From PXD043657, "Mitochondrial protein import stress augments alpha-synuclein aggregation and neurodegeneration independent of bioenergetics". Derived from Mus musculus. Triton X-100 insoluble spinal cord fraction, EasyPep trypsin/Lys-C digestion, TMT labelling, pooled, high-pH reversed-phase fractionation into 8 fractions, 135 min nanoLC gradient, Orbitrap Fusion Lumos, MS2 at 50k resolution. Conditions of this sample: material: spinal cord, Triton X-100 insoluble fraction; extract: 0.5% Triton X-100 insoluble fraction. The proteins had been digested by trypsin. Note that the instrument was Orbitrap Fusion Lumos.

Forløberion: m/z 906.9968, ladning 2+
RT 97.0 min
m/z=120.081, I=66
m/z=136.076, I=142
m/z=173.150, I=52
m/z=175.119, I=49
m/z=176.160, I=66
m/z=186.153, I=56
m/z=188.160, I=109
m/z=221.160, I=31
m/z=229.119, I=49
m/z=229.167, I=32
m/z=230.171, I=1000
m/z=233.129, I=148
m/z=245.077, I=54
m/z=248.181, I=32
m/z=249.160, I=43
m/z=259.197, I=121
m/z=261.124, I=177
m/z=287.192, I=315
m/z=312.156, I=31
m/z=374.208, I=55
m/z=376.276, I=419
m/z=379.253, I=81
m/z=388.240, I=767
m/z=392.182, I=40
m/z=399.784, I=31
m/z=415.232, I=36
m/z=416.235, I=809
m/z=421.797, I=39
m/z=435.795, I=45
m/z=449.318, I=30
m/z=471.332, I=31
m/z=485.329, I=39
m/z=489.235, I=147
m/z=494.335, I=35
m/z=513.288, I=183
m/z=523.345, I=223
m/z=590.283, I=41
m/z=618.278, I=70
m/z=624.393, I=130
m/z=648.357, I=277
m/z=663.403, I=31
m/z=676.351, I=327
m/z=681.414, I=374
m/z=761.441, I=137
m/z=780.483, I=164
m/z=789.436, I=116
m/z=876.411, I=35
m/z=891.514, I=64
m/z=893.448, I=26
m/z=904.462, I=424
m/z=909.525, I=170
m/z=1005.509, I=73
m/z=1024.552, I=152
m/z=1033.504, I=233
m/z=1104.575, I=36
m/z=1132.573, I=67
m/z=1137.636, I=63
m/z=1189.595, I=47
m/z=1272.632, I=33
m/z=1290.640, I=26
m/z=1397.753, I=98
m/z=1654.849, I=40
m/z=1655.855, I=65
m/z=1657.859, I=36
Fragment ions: 376.276 y1 +K(+229.16), 523.345 y2 +F, 624.393 y3 +T, 681.414 y4 +G, 780.483 y5 +V, 909.525 y6 +E, 1024.552 y7 +D, 1137.636 y8 +I, 1397.753 y10 +PY, 287.192 b1 +(+229.16)-G, 416.235 b2 +Q(+0.98), 513.288 b3 +P, 676.351 b4 +Y, 789.436 b5 +I, 904.462 b6 +D, 1033.504 b7 +E, 1132.573 b8 +V, 1189.595 b9 +G, 1290.640 b10 +T, 663.403 y4-H2O, 891.514 y6-H2O, 1272.632 b10-H2O, 259.197 a1, 388.240 a2, 648.357 a4, 761.441 a5, 1005.509 a7, 1104.575 a8, 229.119 int. ID, 233.129 int. PY-CO, 245.077 int. DE, 261.124 int. PY, 374.208 int. PYI, 392.182 int. YID, 489.235 int. PYID, 618.278 int. PYIDE, 120.081 imm. F, 136.076 imm. Y, 230.171 cleaved tag
Top hit: (+229.16)-GQ(+0.98)PYIDEVGTFK(+229.16) - secure
Elemental formula: C78[13C]8H131N15[15N]2O25 | Precursor error: +4.4 ppm | Share of listed intensity explained: 88% | Backbone bonds with an ion: 11 of 11 | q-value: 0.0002 | Source protein: Myelin protein P0 (Mpz, A0A5F8MPM4) | Taxon: Mus musculus | Neutral mass: 1811.979 Da | Residues whose order the peaks leave open: none